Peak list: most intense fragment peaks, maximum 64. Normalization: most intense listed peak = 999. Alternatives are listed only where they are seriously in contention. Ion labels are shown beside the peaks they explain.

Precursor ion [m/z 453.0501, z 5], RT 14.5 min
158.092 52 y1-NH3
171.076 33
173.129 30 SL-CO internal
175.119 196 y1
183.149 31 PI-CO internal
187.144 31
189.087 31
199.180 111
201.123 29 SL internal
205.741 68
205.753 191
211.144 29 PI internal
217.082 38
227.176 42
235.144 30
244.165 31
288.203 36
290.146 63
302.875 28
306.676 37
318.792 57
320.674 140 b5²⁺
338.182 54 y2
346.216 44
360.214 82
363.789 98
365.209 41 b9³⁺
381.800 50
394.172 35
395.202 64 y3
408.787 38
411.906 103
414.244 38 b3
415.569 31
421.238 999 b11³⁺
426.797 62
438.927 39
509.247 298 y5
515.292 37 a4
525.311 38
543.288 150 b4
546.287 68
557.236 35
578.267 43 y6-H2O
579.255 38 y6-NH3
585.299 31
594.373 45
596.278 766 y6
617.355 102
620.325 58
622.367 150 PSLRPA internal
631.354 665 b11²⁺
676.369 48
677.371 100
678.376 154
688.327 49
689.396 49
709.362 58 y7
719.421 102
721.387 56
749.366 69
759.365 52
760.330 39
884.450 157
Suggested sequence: RKEEPPSLRPAPPPISGGGYR
Match probability: 99%
Mods: none
Monoisotopic mass: 2260.2076 Da
Precursor mass error: +2.9 ppm
Bond coverage: 11 of 20
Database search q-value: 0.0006
Source protein: Fibrinogen beta chain (Fgb, Q8K0E8)
Neutral mass: 2260.214 Da
Residues whose order the peaks leave open: R1-E3, P6-R9, P10-A11

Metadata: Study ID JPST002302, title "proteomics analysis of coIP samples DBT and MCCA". The sample material stems from Mus musculus. Recorded for this sample: genotype: wild type; treatment: IgG control pull-down. Digest: trypsin. The fragmentation method was HCD, and the measurements were made on Q Exactive.